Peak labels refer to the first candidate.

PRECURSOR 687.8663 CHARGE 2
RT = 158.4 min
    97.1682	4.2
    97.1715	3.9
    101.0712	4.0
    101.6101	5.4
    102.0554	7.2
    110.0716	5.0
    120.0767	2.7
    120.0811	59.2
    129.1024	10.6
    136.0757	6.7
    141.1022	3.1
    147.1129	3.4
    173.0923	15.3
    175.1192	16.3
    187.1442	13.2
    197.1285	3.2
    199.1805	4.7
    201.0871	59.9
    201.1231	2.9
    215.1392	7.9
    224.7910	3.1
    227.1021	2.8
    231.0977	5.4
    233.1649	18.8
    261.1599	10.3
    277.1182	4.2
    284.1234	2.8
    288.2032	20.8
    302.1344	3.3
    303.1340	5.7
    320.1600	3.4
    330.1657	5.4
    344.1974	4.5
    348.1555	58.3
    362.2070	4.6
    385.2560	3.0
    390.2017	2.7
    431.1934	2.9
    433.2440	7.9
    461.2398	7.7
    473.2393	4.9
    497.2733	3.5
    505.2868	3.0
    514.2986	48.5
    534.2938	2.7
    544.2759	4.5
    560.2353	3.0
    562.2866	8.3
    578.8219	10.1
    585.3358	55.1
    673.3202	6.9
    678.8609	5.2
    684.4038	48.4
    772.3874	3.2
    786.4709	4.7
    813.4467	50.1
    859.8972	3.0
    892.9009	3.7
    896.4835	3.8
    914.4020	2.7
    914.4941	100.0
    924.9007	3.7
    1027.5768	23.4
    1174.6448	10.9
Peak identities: 175.1192 y1 +R; 288.2032 y2 +I; 514.2986 y4 +PE; 585.3358 y5 +A; 684.4038 y6 +V; 813.4467 y7 +E; 914.4941 y8 +T; 1027.5768 y9 +L; 1174.6448 y10 +F; 201.0871 b2 +AE; 348.1555 b3 +F; 461.2398 b4 +L; 562.2866 b5 +T; 497.2733 y4-NH3; 896.4835 y8-H2O; 505.2868 y9-H2O^2+; 578.8219 y10-H2O^2+; 544.2759 b5-H2O; 673.3202 b6-H2O; 772.3874 b7-H2O; 173.0923 a2; 320.1600 a3; 433.2440 a4; 534.2938 a5; 678.8609 precursor-H2O^2+; 187.1442 int(LT-CO); 197.1285 int(LT-H2O); 215.1392 int(LT); 227.1021 int(PE); 231.0977 int(TE); 233.1649 int(FL-CO); 261.1599 int(FL); 277.1182 int(EF); 330.1657 int(TEV); 344.1974 int(FLT-H2O); 362.2070 int(FLT); 390.2017 int(EFL); 102.0554 imm(E); 120.0811 imm(F)
Peptide candidates:
- AEFLTEVAPEIR (99%)
Modified residues: none | Calculated monoisotopic mass: 1373.7191 Da | Source protein: Protein tudor (tud, P25823) | Species: Drosophila melanogaster | Precursor neutral mass: 1373.718 Da

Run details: Sample from Drosophila melanogaster. Experimental condition: strain: S2R+; material: cells; genotype: control knockdown (lacZ dsRNA). Cleaved with trypsin. MS/MS on Q Exactive Plus, fragmentation by HCD.